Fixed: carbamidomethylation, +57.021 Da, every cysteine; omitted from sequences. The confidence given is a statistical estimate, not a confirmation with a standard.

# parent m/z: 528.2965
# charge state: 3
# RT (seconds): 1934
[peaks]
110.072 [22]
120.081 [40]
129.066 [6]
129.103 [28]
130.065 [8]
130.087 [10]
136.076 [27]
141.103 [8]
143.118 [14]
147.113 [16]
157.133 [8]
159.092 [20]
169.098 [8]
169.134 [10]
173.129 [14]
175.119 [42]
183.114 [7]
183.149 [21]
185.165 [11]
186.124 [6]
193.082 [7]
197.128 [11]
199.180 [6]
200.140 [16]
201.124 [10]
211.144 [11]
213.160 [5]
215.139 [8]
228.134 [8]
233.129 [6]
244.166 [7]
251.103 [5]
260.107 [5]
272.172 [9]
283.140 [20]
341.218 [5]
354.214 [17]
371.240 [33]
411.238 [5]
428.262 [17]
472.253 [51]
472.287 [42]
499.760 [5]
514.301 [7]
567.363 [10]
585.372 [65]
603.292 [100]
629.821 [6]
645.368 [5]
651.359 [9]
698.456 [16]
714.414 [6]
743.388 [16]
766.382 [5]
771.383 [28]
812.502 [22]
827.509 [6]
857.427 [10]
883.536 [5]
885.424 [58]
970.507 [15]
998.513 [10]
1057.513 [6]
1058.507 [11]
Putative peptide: RLSDMPANLLTPVR (0.99)
Modifications: none
Chemical formula: C68H119N21O20S
Monoisotopic mass: 1581.8661 Da
Precursor mass error: +1.0 ppm
Explained intensity: 61%
Backbone bonds with an ion: 9 of 13
Precursor neutral mass: 1581.868 Da
Stretches of unproven order: R1-D4, P12-V13
Explained peaks: 141.103 [int PA-CO], 169.098 [int PA], 169.134 [int PV-CO], 173.129 [int LS-CO], 175.119 [y1+], 183.114 [int LS-H2O], 186.124 [y3++], 197.128 [int PV], 201.124 [int LS], 215.139 [int LT], 228.134 [y4-NH3++], 283.140 [int PAN], 341.218 [y6-NH3++], 354.214 [y3-NH3+], 371.240 [y3+], 472.253 [b4+], 472.287 [y4+], 499.760 [b9++], 567.363 [y5-H2O+], 585.372 [y5+], 603.292 [b5+], 698.456 [y6+], 743.388 [a7+], 771.383 [b7+], 812.502 [y7+], 857.427 [a8+], 883.536 [y8+], 885.424 [b8+], 998.513 [b9+]

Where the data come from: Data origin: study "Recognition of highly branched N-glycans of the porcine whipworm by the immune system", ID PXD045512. The sample originates from Trichuris suis. Cleaved with trypsin. Instrument of acquisition: Q Exactive.